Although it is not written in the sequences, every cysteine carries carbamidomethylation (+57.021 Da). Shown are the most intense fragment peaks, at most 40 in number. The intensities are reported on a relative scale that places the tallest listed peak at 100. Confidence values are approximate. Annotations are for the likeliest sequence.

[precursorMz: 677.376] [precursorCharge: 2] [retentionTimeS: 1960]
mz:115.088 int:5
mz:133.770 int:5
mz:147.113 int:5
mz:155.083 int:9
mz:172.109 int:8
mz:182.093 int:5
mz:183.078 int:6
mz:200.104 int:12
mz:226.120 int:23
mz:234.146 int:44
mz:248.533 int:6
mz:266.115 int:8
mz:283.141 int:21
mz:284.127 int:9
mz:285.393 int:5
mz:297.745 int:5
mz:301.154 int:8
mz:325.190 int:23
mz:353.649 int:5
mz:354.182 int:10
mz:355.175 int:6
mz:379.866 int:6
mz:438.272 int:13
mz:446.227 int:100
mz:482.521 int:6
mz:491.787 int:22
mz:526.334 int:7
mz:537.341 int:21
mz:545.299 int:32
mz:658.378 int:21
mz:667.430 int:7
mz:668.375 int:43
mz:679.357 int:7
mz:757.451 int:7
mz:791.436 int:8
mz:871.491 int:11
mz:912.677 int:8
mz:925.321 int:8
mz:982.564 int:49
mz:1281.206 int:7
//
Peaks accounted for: 147.11 is y1+, 172.11 is a2+, 182.09 is b2-H2O+, 183.08 is b2-NH3+, 200.10 is b2+, 226.12 is internal-PQ, 234.15 is y2+, 283.14 is b3-H2O+, 284.13 is b3-NH3+, 301.15 is b3+, 325.19 is internal-PQV, 354.18 is b4-H2O+, 438.27 is internal-PQVI, 446.23 is y4+, 491.79 is y9++, 537.34 is internal-PQVIV, 545.30 is y5+, 658.38 is y6+, 668.38 is precursor-H2O++, 757.45 is y7+, 982.56 is y9+
Peptide: QATAPQVIVPDSK
Confidence: secure
Competing matches: none
Modified residues: none; Molecular formula: C59H100N16O20; Intensity explained: 79%; From protein: Transcription initiation factor IIA subunit 1 (GTF2A1, P52655); Location: 112-124; Species: Homo sapiens; Neutral mass: 1352.737 Da; Order not fixed by the main ion series: Q1-A2, P5-Q6, P10-D11

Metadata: The analysed material came from Homo sapiens. Ion dissociation was performed by HCD.